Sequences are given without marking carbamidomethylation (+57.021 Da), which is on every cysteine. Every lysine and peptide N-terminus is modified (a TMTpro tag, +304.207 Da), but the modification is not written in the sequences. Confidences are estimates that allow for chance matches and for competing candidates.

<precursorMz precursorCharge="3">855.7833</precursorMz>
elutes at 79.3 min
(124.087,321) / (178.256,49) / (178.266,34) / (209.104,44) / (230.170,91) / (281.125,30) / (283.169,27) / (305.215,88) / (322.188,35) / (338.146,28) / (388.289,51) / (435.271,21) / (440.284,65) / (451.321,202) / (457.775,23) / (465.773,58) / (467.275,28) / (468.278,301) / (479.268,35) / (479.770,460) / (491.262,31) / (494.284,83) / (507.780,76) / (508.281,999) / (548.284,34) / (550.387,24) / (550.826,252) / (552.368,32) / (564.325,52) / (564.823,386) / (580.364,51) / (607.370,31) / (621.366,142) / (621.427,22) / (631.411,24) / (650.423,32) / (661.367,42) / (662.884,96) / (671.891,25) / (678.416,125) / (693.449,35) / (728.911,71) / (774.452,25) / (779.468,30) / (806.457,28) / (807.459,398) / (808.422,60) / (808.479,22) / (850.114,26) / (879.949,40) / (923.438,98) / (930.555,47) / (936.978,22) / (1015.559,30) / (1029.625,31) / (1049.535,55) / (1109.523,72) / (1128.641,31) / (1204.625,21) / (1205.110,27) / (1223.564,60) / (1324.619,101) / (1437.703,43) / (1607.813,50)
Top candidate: no confident match

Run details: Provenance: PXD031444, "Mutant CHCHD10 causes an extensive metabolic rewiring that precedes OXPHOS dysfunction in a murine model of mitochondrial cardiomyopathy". Sample from Mus musculus. The sample: material: heart. Protein cleavage by trypsin. MS/MS on Orbitrap Fusion Lumos, fragmentation by HCD.